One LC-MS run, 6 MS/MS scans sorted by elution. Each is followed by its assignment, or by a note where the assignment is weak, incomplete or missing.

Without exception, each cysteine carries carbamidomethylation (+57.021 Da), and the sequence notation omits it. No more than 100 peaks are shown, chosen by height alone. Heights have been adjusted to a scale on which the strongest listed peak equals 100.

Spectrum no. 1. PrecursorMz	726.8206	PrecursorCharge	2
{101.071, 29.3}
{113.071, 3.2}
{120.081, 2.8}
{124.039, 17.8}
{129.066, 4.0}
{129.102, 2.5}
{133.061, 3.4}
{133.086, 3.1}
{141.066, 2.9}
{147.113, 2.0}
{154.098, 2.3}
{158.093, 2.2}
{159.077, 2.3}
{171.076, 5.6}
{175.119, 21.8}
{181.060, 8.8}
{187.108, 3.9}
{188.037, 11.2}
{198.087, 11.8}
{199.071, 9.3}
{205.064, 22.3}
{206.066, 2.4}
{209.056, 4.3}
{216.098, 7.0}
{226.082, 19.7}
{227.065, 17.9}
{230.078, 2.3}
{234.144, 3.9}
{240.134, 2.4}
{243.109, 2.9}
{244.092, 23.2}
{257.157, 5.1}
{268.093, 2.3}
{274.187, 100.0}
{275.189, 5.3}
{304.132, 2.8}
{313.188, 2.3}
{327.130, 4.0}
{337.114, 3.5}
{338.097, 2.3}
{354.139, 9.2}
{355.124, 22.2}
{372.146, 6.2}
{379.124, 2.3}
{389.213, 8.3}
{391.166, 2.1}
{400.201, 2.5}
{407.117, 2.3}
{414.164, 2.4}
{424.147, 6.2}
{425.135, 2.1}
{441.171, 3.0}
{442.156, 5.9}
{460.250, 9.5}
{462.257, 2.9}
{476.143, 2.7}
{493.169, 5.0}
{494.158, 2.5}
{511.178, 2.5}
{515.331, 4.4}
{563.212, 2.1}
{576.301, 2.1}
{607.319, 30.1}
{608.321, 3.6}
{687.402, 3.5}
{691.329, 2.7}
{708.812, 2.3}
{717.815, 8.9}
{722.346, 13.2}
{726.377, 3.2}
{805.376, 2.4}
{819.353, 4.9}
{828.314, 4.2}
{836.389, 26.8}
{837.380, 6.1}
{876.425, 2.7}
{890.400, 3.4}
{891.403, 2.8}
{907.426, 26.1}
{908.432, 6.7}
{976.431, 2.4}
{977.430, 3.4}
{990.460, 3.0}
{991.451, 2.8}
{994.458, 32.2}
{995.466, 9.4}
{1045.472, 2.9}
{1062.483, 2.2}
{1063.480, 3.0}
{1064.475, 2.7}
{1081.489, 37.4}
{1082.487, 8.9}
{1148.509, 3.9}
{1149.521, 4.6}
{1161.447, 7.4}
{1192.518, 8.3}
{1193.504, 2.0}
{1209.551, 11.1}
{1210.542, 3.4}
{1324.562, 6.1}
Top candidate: QDQSSANDFADVR (near certain)
Mods: none
Measured neutral mass: 1451.627 Da
Order taken from the database: Q1-D2
Peak identities:
a1 101.07
Imm-F 120.08
int SA-H2O 141.07
y1-NH3 158.09
int SA 159.08
y1 175.12
a2 216.10
b2-H2O 226.08
b2-NH3 227.07
int ND 230.08
b2 244.09
y2-NH3 257.16
y2 274.19
y2 13C 275.19
b3-H2O 354.14
b3-NH3 355.12
y3 389.21
b4-H2O 441.17
b4-NH3 442.16
y4 460.25
y5 607.32
y5 13C 608.32
prec-H2O++ 717.82
y6 722.35
b8-H2O 828.31
y7 836.39
y8-NH3 890.40
y8-NH3 13C 891.40
y8 907.43
y8 13C 908.43
y9-NH3 977.43
y9 994.46
y9 13C 995.47
y10-H2O 1063.48
y10-H2O 13C 1064.48
y10 1081.49
y10 13C 1082.49
b11-H2O 1161.45
y11-NH3 1192.52
y11 1209.55

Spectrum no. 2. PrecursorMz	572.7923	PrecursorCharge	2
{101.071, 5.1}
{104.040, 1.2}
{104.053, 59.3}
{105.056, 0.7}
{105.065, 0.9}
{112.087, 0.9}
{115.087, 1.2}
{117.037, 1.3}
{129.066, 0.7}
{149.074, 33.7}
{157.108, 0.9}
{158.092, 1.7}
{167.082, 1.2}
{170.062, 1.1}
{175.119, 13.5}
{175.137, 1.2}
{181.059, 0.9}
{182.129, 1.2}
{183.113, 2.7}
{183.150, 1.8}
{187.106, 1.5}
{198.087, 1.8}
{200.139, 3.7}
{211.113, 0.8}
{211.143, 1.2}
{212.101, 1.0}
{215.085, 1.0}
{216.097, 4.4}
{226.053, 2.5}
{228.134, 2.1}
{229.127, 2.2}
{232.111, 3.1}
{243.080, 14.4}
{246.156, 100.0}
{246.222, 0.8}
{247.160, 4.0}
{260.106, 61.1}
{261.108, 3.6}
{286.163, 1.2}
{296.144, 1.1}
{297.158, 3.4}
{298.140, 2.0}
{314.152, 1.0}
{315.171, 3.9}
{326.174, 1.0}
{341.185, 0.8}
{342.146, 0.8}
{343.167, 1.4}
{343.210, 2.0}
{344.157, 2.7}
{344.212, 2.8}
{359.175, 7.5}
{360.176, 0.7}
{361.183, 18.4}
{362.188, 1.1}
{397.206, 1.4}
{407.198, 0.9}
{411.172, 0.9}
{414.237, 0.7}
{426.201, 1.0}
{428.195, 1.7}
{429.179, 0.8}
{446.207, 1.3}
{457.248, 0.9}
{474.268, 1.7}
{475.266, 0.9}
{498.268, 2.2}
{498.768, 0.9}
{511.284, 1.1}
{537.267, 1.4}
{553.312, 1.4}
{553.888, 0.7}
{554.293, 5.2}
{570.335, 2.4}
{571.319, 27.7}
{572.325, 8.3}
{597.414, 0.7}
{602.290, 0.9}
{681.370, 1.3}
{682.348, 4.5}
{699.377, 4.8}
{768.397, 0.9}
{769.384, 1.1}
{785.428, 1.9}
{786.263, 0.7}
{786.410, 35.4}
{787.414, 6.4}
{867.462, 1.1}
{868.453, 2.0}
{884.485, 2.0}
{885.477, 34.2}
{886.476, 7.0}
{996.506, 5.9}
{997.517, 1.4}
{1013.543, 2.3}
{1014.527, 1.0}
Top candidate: MQVSQPLN(+0.98)AR (near certain)
Mods: deamidation on N8
Source protein: Uncharacterized protein (EAY07_15810, A0AAW4ALW3)
Species: Vibrio anguillarum
Measured neutral mass: 1143.570 Da
Order taken from the database: none
Peak identities:
Imm-Q 101.07
Imm-M 104.05
Imm-M 13C 105.06
Imm-R-NH3 112.09
y1-H2O 157.11
y1-NH3 158.09
y1 175.12
int PL-CO 183.15
int VS 187.11
int SQ-H2O 198.09
int QV-CO 200.14
int PL 211.14
int SQ 216.10
int QV 228.13
y2-NH3 229.13
a2 232.11
b2-NH3 243.08
y2 246.16
y2 13C 247.16
b2 260.11
b2 13C 261.11
y5++ 286.16
b3-NH3 342.15
y3-NH3 344.16
b3 359.18
b3 13C 360.18
y3 361.18
y3 13C 362.19
int PLN(+0.98)A 397.21
b4-H2O 428.20
b4-NH3 429.18
b4 446.21
y4 474.27
y9-H2O++ 498.27
y9-H2O++ 13C 498.77
y5-NH3 554.29
y6-NH3 682.35
y6 699.38
y7-H2O 768.40
y7-NH3 769.38
y7 786.41
y7 13C 787.41
y8-H2O 867.46
y8-NH3 868.45
y8 885.48
y8 13C 886.48
y9-NH3 996.51
y9-NH3 13C 997.52
y9 1013.54

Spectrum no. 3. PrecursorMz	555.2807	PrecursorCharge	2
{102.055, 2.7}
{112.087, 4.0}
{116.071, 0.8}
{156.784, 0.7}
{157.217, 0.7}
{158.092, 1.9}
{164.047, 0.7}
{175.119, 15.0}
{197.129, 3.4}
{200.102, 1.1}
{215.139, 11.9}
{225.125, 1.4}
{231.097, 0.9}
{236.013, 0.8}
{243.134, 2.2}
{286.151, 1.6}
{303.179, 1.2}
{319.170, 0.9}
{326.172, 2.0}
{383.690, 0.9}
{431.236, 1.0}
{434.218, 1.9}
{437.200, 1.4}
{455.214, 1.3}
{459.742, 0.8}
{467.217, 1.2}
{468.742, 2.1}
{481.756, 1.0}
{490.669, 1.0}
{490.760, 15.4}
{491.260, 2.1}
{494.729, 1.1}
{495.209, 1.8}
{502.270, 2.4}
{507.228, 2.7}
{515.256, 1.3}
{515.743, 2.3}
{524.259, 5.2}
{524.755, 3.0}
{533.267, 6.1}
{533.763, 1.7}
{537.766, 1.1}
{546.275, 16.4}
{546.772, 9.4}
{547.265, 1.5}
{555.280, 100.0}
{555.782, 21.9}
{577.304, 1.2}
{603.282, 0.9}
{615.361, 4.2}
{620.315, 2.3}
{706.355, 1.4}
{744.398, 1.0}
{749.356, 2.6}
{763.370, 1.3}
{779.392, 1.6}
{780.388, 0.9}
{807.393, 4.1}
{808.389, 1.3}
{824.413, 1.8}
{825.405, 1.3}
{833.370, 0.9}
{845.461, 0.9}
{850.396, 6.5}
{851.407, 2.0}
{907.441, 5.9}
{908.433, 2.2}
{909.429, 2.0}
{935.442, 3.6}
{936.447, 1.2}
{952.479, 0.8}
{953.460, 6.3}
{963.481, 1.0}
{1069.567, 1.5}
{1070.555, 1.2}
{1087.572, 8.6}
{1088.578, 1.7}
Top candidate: none found
Measured neutral mass: 1108.547 Da

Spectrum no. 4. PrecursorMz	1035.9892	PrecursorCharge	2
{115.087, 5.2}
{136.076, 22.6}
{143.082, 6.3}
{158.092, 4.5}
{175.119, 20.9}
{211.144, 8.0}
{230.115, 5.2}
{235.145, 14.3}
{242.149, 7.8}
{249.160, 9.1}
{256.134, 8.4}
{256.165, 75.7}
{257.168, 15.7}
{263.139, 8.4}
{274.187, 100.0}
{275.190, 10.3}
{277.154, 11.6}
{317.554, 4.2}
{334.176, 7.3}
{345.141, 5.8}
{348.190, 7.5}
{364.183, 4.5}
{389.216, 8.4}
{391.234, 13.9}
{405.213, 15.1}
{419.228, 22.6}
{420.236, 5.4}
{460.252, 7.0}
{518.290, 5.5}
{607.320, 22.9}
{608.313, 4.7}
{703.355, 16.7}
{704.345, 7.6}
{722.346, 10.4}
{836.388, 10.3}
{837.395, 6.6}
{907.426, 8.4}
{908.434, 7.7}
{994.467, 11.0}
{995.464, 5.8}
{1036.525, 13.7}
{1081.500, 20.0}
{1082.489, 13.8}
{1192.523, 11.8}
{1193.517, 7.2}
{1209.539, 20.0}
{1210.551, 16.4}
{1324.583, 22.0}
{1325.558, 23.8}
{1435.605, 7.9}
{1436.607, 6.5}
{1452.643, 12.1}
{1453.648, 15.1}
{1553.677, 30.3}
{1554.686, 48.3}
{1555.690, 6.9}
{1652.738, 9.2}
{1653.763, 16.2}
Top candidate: AAIYVTQDQSSANDFADVR (near certain)
Mods: none
Measured neutral mass: 2069.964 Da
Order taken from the database: none
Peak identities:
a2 115.09
Imm-Y 136.08
b2 143.08
y1-NH3 158.09
y1 175.12
int TQ 230.12
int YV-CO 235.15
int IY-CO 249.16
b3 256.17
b3 13C 257.17
int YV 263.14
y2 274.19
y2 13C 275.19
int IY 277.15
int TQD 345.14
int AIY 348.19
int YVT 364.18
y3 389.22
a4 391.23
b4 419.23
y4 460.25
b5 518.29
y5 607.32
y6-H2O 704.35
y6 722.35
y7 836.39
y7 13C 837.40
y8 907.43
y8 13C 908.43
y9 994.47
y9 13C 995.46
y10 1081.50
y11-NH3 1192.52
y11-NH3 13C 1193.52
y11 1209.54
y11 13C 1210.55
y12 1324.58
y13-NH3 1435.61
y13-NH3 13C 1436.61
y13 1452.64
y13 13C 1453.65
y14 1553.68
y14 13C 1554.69
y14 13C2 1555.69
y15 1652.74

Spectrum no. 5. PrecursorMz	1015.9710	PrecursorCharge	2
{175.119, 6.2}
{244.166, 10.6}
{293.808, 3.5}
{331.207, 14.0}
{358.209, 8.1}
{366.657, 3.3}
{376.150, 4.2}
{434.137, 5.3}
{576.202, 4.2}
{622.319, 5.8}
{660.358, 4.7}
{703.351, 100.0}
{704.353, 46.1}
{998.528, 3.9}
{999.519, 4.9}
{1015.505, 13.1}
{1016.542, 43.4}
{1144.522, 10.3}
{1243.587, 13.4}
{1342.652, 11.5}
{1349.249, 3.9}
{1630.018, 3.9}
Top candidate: AAGNM(+15.99)DIVVEYTETYNPK (very likely)
Mods: oxidation on M5
Source protein: Viral coat protein P2 N-terminal domain-containing protein (EAY07_15855, A0AAW4ARE3)
Species: Vibrio anguillarum
Measured neutral mass: 2029.927 Da
Order taken from the database: A1-D6, E10-E13, T14-Y15, P17-K18
Peak identities:
y2 244.17
y3 358.21
int GNM(+15.99)D 434.14
b6 576.20
y5 622.32
y9 1144.52
y10 1243.59
y11 1342.65

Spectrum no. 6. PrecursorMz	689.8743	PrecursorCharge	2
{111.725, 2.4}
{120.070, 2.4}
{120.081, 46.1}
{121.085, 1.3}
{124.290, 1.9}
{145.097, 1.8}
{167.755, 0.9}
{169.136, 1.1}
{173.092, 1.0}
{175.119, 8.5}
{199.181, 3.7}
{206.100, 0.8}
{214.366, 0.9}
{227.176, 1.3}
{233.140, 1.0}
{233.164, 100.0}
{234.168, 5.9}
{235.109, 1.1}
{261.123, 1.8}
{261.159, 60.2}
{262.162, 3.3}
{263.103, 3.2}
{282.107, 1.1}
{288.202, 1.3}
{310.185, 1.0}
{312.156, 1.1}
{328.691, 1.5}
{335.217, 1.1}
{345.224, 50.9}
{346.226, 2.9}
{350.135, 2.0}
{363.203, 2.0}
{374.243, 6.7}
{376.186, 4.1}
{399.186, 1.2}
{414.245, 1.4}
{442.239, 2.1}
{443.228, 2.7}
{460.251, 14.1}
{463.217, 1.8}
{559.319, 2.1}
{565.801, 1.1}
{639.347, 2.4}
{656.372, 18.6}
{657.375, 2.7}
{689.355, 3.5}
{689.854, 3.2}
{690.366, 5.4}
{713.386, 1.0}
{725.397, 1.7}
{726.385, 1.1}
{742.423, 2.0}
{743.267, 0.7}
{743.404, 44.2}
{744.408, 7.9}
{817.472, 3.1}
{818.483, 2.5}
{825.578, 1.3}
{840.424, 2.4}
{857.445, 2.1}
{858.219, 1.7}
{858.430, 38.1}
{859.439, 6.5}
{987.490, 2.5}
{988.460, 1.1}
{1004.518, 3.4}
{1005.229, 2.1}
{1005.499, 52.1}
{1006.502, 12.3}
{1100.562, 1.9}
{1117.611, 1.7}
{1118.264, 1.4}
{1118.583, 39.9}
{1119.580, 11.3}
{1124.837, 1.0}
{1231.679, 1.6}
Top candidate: FIIFDSPVN(+0.98)GIR (near certain)
Mods: deamidation on N9
Source protein: Structural protein (EAY07_15815, A0AAW4AQF6)
Species: Vibrio anguillarum
Measured neutral mass: 1377.734 Da
Order taken from the database: F1-I2
Peak identities:
Imm-F 120.08
Imm-F 13C 121.09
y1 175.12
int II-CO 199.18
int II 227.18
a2 233.16
a2 13C 234.17
int FD-CO 235.11
b2 261.16
b2 13C 262.16
int FD 263.10
y2 288.20
int PVN(+0.98) 312.16
y6++ 328.69
y3 345.22
y3 13C 346.23
int FDS 350.14
y7-H2O++ 363.20
b3 374.24
int IFD 376.19
int DSPV 399.19
y4-H2O 442.24
y4-NH3 443.23
y4 460.25
int IFDS 463.22
y5 559.32
y6-NH3 639.35
y6 656.37
y6 13C 657.38
y7-H2O 725.40
y7 743.40
y7 13C 744.41
y8-H2O 840.42
y8 858.43
y8 13C 859.44
y9-H2O 987.49
y9 1005.50
y9 13C 1006.50
y10 1118.58
y10 13C 1119.58

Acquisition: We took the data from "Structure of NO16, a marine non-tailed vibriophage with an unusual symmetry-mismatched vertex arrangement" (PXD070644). Species listed for the study: Vibrio anguillarum and Elsinorevirus NO16. Sample conditions: strain: NO16; material: purified virions; extract: S-Trap trypsin digestion; genome: MH730557. The digestion used trypsin. The instrument was Orbitrap Exploris 240, and the fragmentation method was HCD.